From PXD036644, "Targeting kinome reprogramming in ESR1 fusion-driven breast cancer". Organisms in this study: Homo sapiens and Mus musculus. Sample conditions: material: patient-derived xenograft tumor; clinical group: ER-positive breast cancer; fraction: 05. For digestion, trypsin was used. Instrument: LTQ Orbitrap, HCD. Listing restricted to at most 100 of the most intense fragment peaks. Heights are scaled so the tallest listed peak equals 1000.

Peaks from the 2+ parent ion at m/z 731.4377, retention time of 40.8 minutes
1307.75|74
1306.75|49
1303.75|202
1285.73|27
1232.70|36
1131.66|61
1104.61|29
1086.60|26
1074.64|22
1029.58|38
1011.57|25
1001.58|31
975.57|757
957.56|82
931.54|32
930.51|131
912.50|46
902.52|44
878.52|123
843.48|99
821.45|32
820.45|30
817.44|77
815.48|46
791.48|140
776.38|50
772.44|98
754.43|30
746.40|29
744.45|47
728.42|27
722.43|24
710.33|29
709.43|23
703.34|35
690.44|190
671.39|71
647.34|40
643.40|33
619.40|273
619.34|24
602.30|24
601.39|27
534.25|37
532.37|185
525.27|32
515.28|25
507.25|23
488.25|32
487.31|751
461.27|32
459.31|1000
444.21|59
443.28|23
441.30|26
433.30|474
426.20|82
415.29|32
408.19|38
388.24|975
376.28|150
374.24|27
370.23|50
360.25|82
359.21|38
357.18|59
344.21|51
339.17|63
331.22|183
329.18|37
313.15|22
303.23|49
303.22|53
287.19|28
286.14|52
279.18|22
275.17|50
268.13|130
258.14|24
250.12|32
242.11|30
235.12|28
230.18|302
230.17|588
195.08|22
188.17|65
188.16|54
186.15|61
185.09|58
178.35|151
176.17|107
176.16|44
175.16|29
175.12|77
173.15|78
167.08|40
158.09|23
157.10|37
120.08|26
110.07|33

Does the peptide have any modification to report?
Yes: a TMT 6/10/11-plex tag on the N-terminus and a TMT 6/10/11-plex tag on K11.

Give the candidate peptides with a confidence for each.
[+229.1629]-TGVPSTASVGK[+229.1629]
Posterior probability: 99%
Could also be: none close

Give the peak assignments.
- internal-GV, 157.10
- internal-PS-H2O, 167.08
- internal-PS, 185.09
- whole tag, 230.17
- internal-ASV, 258.14
- internal-PST-H2O, 268.13
- internal-PST, 286.14
- a1, 303.22
- b1, 331.22
- internal-PSTA, 357.18
- a2, 360.25
- b2-H2O, 370.23
- y1, 376.28
- b2, 388.24
- y2-H2O, 415.29
- y2, 433.30
- internal-PSTAS, 444.21
- a3, 459.31
- b3, 487.31
- y3, 532.37
- y4-H2O, 601.39
- y4, 619.40
- a5, 643.40
- b5, 671.39
- y5, 690.44
- precursor-H2O²⁺, 722.43
- a6, 744.45
- b6-H2O, 754.43
- b6, 772.44
- y6, 791.48
- a7, 815.48
- b7, 843.48
- y7, 878.52
- a8, 902.52
- b8-H2O, 912.50
- b8, 930.51
- y8-H2O, 957.56
- y8, 975.57
- a9, 1001.58
- b9-H2O, 1011.57
- b9, 1029.58
- y9, 1074.64
- b10, 1086.60
- y10, 1131.66